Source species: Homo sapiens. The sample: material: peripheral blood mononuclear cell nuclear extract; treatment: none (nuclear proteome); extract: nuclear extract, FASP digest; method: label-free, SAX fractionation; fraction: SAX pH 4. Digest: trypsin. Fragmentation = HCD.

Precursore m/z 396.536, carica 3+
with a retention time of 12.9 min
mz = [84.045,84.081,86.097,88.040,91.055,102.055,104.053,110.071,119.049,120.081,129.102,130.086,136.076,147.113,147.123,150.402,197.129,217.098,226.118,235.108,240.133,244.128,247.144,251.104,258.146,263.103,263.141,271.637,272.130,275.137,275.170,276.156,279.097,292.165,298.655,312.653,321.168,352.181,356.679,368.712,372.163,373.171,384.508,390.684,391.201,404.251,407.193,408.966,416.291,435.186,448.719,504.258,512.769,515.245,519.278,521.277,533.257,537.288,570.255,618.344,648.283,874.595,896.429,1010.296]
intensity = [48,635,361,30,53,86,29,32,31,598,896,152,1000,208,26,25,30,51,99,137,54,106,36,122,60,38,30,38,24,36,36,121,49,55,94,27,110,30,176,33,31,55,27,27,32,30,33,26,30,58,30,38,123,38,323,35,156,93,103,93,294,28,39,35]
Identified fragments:
ion	m/z
y1	147.11
y2	276.16
y3	404.25
y4	519.28
y5	618.34
y7	896.43
y7^2+	448.72
y8^2+	512.77
b2	292.17
b3	407.19
b4	570.26
y1-18	129.10
y1-17	130.09
y2-18	258.15
y8-17^2+	504.26
b2-17	275.14
internal-DKE	373.17
Imm-E-18	84.05
Imm-K-17	84.08
Imm-D	88.04
Imm-E	102.06
Imm-Y	136.08
Best candidate: YKDYVDKEK
Estimated confidence: 0.99
Other candidates: -
Molecular formula: C54H82N12O18; Calculated monoisotopic mass: 1186.5870 Da; Matched intensity: 55%; Organism: Homo sapiens; Measured neutral mass: 1186.586 Da; Order not shown by the fragments: none